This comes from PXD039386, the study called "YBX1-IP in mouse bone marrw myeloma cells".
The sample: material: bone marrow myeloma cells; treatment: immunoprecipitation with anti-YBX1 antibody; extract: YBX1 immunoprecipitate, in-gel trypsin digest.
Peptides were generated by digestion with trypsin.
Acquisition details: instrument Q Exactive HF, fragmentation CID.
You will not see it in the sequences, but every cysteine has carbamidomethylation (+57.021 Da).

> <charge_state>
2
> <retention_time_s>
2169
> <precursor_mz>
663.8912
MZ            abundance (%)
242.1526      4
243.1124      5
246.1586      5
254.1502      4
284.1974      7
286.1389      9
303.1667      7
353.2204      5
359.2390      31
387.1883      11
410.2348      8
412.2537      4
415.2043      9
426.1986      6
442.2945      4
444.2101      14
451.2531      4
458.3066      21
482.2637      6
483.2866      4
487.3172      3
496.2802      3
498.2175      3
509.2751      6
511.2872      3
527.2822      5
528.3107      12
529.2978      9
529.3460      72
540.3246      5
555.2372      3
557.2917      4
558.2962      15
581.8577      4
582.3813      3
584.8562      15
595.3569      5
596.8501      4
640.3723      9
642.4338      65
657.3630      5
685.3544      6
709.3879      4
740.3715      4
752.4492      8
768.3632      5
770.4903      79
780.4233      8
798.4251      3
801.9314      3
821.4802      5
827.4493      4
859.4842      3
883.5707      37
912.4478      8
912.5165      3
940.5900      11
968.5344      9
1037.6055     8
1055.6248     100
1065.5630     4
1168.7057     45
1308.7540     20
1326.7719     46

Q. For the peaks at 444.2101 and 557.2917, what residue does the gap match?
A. Between the peaks lies a gap of 113.0816, matching leucine or isoleucine (L/I), for which the residue mass is 113.0841.

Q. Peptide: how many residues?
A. Residue count: 13.

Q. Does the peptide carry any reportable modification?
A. Yes; deamidation on N4.

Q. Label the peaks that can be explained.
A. y10 at 1055.6248; y7 at 770.4903; y5 at 529.3460; y6 at 642.4338; precursor at 1326.7719; y11 at 1168.7057; y8 at 883.5707; y3 at 359.2390; y4 at 458.3066; y11²⁺ at 584.8562; b5 at 444.2101; y10²⁺ at 528.3107; y9 at 940.5900; b4 at 387.1883; internal-GLN[Deamidated] at 286.1389; a6 at 529.2978; b10 at 968.5344; b8-H2O at 780.4233; internal-LAV at 284.1974; b5-H2O at 426.1986; b7 at 685.3544; y2 at 246.1586; y8²⁺ at 442.2945; b6 at 557.2917; b3-H2O at 254.1502; internal-GLQL at 412.2537; b8 at 798.4251

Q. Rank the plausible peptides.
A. TGLN[Deamidated]GLQLAVLAR
Confidence: 0.99

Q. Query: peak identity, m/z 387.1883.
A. Peak at m/z 387.1883, assigned b4: the first 4 residues (TGLN), charge 1+.

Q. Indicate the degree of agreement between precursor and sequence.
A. Error in ppm: +0.9 (calculated m/z 663.8906).

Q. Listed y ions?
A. y2, y3, y4, y5, y6, y7, y8, y9, y10 and y11.